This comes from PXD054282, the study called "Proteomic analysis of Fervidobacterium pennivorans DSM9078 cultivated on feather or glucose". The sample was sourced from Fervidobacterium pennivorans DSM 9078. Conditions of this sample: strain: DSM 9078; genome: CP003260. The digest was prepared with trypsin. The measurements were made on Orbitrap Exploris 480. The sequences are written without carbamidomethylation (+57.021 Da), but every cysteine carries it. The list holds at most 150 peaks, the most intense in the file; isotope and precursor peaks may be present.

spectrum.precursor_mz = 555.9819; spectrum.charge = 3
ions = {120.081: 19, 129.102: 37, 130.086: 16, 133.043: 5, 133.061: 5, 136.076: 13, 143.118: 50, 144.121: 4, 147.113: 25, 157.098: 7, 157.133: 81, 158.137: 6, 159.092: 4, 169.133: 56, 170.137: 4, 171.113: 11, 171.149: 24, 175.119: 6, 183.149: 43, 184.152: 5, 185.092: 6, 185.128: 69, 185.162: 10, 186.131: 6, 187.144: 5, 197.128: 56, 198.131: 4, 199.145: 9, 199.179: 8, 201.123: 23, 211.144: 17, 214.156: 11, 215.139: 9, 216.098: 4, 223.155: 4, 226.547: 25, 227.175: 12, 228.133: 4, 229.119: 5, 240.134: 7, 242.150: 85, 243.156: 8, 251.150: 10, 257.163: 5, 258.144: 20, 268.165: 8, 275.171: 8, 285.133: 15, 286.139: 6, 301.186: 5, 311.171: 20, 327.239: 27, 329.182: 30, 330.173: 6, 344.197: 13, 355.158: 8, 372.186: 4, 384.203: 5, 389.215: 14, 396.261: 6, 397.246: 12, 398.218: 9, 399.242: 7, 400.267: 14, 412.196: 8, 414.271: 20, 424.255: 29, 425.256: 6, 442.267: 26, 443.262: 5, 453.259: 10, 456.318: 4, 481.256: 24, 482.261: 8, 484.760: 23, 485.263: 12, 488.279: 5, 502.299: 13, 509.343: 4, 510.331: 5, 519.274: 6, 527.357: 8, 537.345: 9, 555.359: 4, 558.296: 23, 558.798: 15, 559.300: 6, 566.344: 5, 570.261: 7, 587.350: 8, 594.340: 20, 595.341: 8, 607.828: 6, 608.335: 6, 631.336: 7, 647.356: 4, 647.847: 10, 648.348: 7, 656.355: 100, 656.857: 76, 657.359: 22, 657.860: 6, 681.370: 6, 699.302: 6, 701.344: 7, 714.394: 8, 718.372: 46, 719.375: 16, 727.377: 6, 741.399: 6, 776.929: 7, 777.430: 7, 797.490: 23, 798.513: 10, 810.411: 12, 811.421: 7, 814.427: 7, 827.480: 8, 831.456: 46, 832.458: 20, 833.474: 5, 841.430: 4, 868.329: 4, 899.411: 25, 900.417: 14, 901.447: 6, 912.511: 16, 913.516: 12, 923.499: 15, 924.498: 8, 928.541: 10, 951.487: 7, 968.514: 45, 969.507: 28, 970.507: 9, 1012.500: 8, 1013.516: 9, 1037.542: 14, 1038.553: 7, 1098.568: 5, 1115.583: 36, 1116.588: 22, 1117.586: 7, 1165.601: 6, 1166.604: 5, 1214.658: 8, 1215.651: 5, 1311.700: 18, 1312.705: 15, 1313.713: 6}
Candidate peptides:
* IAGIPVFHISELNQK - 0.99
Molecular formula: C77H124N20O21 | From protein: Redox-sensing transcriptional repressor Rex (rex, H9UBS4) | Protein positions: 123-137 | Organism: Fervidobacterium pennivorans | Order not shown by the fragments: none
Peak annotations: 147.113 [y1], 275.171 [y2], 389.215 [y3], 502.299 [y4], 631.336 [y5], 718.372 [y6], 831.456 [y7], 968.514 [y8], 484.760 [y8(2+)], 1115.583 [y9], 558.296 [y9(2+)], 1214.658 [y10], 607.828 [y10(2+)], 1311.700 [y11], 656.355 [y11(2+)], 776.929 [y14(2+)], 185.128 [b2], 242.150 [b3], 129.102 [y1-H2O], 130.086 [y1-NH3], 257.163 [y2-H2O], 258.144 [y2-NH3], 372.186 [y3-NH3], 701.344 [y6-NH3], 814.427 [y7-NH3], 951.487 [y8-NH3], 647.356 [y11-H2O(2+)], 647.847 [y11-NH3(2+)], 157.133 [a2], 214.156 [a3], 833.474 [precursor(2+)], 143.118 [internal-GI-CO], 169.133 [internal-PV-CO], 171.113 [internal-GI], 183.149 [internal-IP-CO], 197.128 [internal-PV], 201.123 [internal-IS], 211.144 [internal-IP], 223.155 [internal-HI-CO], 228.133 [internal-LN], 251.150 [internal-HI], 268.165 [internal-GIP], 285.133 [internal-FH], 344.197 [internal-PVF], 384.203 [internal-VFH], 398.218 [internal-FHI], 481.256 [internal-PVFH], 594.340 [internal-PVFHI], 681.370 [internal-PVFHIS], 120.081 [immonium F], 144.121 [internal-GI-CO iso1], 158.137 [a2 iso1], 170.137 [internal-PV-CO iso1], 184.152 [internal-IP-CO iso1], 186.131 [b2 iso1], 198.131 [internal-PV iso1], 243.156 [b3 iso1], 482.261 [internal-PVFH iso1], 485.263 [y8(2+) iso1], 558.798 [y9(2+) iso1], 559.300 [y9(2+) iso2], 595.341 [internal-PVFHI iso1], 608.335 [y10(2+) iso1], 648.348 [y11-NH3(2+) iso1], 656.857 [y11(2+) iso1], 657.359 [y11(2+) iso2], 657.860 [y11(2+) iso3], 719.375 [y6 iso1], 777.430 [y14(2+) iso1], 832.458 [y7 iso1], 1116.588 [y9 iso1], 1117.586 [y9 iso2], 1215.651 [y10 iso1], 1312.705 [y11 iso1], 1313.713 [y11 iso2]
Likely also present: VVDPLVELAR, charge 2, m/z 555.83; its peaks: 175.119 [y1], 199.145 [b2], 488.279 [y4], 587.350 [y5], 797.490 [y7], 912.511 [y8]